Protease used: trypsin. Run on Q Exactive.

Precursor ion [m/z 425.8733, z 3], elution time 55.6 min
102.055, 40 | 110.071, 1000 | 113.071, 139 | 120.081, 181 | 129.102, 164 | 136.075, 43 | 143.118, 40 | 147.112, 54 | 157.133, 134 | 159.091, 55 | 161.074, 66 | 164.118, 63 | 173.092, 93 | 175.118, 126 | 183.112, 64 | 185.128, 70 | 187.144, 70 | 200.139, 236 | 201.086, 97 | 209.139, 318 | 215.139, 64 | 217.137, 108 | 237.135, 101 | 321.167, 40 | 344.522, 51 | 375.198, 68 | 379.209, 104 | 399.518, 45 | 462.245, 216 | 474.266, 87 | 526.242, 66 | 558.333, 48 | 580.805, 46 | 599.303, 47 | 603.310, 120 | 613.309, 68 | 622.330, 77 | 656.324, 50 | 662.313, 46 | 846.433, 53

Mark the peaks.
175.118 = y1 +R, 379.209 = y3 +FG, 526.242 = y4 +M(+15.99), 237.135 = b2 +HV, 613.309 = b6, 462.245 = y4-CH4SO, 599.303 = y5-CH4SO, 656.324 = y6-CH4SO, 209.139 = a2, 173.092 = internal-AT, 110.071 = Imm-H, 120.081 = Imm-F

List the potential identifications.
HVATFGHM(+15.99)FGR
Assignment confidence: 99%
Further peaks fit a co-eluting peptide: IAELDKEVAER [z=3] - 185.128 = b2, 375.198 = y3, 474.266 = y4, 603.310 = y5, 846.433 = y7